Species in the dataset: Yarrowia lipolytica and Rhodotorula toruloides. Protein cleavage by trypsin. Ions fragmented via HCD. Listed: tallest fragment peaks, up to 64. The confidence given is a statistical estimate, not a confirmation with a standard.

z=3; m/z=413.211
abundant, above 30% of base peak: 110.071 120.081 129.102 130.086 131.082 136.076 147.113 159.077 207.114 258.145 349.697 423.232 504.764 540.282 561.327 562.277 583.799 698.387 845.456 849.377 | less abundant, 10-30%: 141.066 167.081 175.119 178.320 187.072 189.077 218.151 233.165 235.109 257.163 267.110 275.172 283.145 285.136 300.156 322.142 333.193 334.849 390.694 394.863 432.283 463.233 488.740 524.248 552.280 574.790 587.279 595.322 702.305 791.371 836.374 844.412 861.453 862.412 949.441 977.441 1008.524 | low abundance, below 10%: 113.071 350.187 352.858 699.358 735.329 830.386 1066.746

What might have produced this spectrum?
ASAYFHETLAK
Probability: 99%
Alternatives: none

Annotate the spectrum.
m/z 110.071: imm. H
m/z 120.081: imm. F
m/z 129.102: y_1-H2O
m/z 130.086: y_1-NH3
m/z 131.082: a_2
m/z 136.076: imm. Y
m/z 141.066: b_2-H2O
m/z 147.113: y_1
m/z 159.077: b_2
m/z 207.114: internal-AY-CO
m/z 218.151: y_2
m/z 235.109: internal-AY
m/z 267.110: internal-HE
m/z 285.136: internal-FH
m/z 322.142: internal-SAY
m/z 349.697: y_6²⁺
m/z 423.232: y_7²⁺
m/z 432.283: y_4
m/z 504.764: y_8²⁺
m/z 540.282: y_9²⁺
m/z 561.327: y_5
m/z 574.790: y_10-H2O²⁺
m/z 583.799: y_10²⁺
m/z 698.387: y_6
m/z 845.456: y_7
m/z 1008.524: y_8

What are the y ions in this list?
y1, y2, y4, y5, y6, y7, y8, y9 and y10.

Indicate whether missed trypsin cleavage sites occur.
No, none.

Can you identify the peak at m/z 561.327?
The ion y_5 gives the peak at m/z 561.327; it corresponds to the last 5 residues (ETLAK), charge 1+.